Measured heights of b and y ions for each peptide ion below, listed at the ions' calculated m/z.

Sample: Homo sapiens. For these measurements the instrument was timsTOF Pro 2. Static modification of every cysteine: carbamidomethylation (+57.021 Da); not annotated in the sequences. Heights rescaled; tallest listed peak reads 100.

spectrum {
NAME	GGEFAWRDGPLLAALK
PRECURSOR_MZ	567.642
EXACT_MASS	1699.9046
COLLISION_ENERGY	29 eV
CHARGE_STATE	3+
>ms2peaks
331.234 = 18 y3
391.161 = 26 b4
402.271 = 27 y4
515.355 = 12 y5
527.324 = 38 y10^2
620.364 = 28 y11^2
655.883 = 53 y12^2
725.492 = 16 y7
729.417 = 100 y13^2
793.938 = 28 y14^2
897.540 = 17 y9
919.406 = 22 b8
976.427 = 39 b9
}

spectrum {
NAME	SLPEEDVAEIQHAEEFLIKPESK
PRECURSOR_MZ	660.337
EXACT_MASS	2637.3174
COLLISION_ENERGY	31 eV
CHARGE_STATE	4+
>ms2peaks
234.145 = 48 y2
294.671 = 31 y5^2
407.755 = 43 y7^2
460.240 = 100 y4
481.289 = 19 y8^2
545.811 = 22 y9^2
588.335 = 24 y5
610.332 = 11 y10^2
645.851 = 54 y11^2
671.288 = 16 b6
674.823 = 22 b12^2
701.419 = 22 y6
714.380 = 74 y12^2
778.409 = 29 y13^2
814.503 = 22 y7
834.951 = 39 y14^2
839.384 = 22 b15^2
899.473 = 30 y15^2
934.991 = 47 y16^2
961.572 = 14 y8
970.436 = 11 b9
984.525 = 20 y17^2
1042.039 = 22 y18^2
1090.614 = 11 y9
1106.560 = 22 y19^2
1138.576 = 20 b20^2
1171.082 = 37 y20^2
1219.657 = 12 y10
1290.694 = 9 y11
1427.753 = 10 y12
}

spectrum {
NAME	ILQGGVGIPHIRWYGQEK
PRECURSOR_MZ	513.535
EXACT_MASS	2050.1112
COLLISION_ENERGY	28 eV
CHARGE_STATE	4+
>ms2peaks
624.299 = 36 y5
657.341 = 61 y10^2
713.883 = 96 y11^2
742.394 = 100 y12^2
820.439 = 56 y14^2
848.950 = 35 y15^2
966.479 = 94 y7
1216.622 = 26 y9
1313.675 = 27 y10
}

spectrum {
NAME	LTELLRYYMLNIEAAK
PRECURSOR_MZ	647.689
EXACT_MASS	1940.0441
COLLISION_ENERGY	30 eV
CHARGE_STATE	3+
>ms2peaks
645.357 = 38 y6
742.900 = 45 y12^2
758.441 = 32 y7
863.963 = 100 y14^2
889.481 = 30 y8
914.487 = 75 y15^2
1183.618 = 29 b9
1410.745 = 21 b11
}

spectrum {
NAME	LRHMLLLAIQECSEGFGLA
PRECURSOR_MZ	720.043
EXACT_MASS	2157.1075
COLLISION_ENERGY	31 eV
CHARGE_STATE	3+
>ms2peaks
260.160 = 33 y3
382.734 = 30 b6^2
407.229 = 24 y4
439.276 = 38 b7^2
464.250 = 28 y5
474.794 = 67 b8^2
531.336 = 27 b9^2
538.292 = 29 b4
593.293 = 3 y6
595.366 = 27 b10^2
651.376 = 21 b5
659.887 = 34 b11^2
739.902 = 18 b12^2
764.460 = 20 b6
783.418 = 21 b13^2
840.356 = 27 y8
847.939 = 27 b14^2
876.450 = 36 b15^2
877.544 = 26 b7
948.581 = 11 b8
949.984 = 41 b16^2
969.398 = 9 y9
978.495 = 100 b17^2
1035.037 = 22 b18^2
1061.665 = 24 b9
1097.457 = 22 y10
1189.724 = 12 b10
1318.766 = 18 b11
1478.797 = 17 b12
}

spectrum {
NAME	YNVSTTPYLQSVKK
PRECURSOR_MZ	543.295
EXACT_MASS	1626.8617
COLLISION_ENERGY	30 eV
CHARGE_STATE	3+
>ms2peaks
275.208 = 75 y2
278.114 = 77 b2
374.276 = 82 y3
377.182 = 57 b3
481.787 = 95 y8^2
532.311 = 81 y9^2
565.262 = 80 b5
582.835 = 95 y10^2
589.367 = 45 y5
626.351 = 88 y11^2
675.885 = 10 y12^2
702.451 = 78 y6
732.906 = 85 y13^2
865.514 = 50 y7
962.567 = 91 y8
1063.615 = 52 y9
1164.662 = 48 y10
1251.694 = 100 y11
}

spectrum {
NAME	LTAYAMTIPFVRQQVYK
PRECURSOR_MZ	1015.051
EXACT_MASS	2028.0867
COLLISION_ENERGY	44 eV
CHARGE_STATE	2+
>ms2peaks
520.277 = 48 b5
651.317 = 30 b6
752.365 = 41 b7
821.463 = 54 y6
865.449 = 49 b8
1067.600 = 28 y8
1109.570 = 73 b10
1164.652 = 100 y9
1378.784 = 60 y11
}

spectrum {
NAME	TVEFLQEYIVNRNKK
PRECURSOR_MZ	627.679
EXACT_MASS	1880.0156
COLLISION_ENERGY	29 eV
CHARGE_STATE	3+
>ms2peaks
201.123 = 41 b2
330.166 = 41 b3
582.330 = 67 y9^2
590.318 = 55 b5
646.359 = 84 y10^2
659.395 = 56 y5
702.902 = 61 y11^2
776.436 = 57 y12^2
840.957 = 100 y13^2
890.491 = 53 y14^2
1034.611 = 35 y8
}

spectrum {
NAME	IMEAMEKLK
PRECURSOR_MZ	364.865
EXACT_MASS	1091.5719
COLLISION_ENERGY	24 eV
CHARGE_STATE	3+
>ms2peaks
388.292 = 63 y3
517.334 = 80 y4
648.375 = 53 y5
719.412 = 100 y6
848.455 = 43 y7
}

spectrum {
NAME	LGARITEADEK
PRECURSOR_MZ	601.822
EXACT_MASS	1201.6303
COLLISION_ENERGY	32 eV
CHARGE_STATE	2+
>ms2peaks
276.155 = 100 y2
391.182 = 25 y3
398.251 = 52 b4
462.219 = 64 y4
511.335 = 56 b5
591.262 = 38 y5
612.383 = 87 b6
692.310 = 61 y6
741.425 = 38 b7
805.394 = 79 y7
812.462 = 84 b8
927.489 = 58 b9
1056.532 = 14 b10
1089.553 = 47 y10
}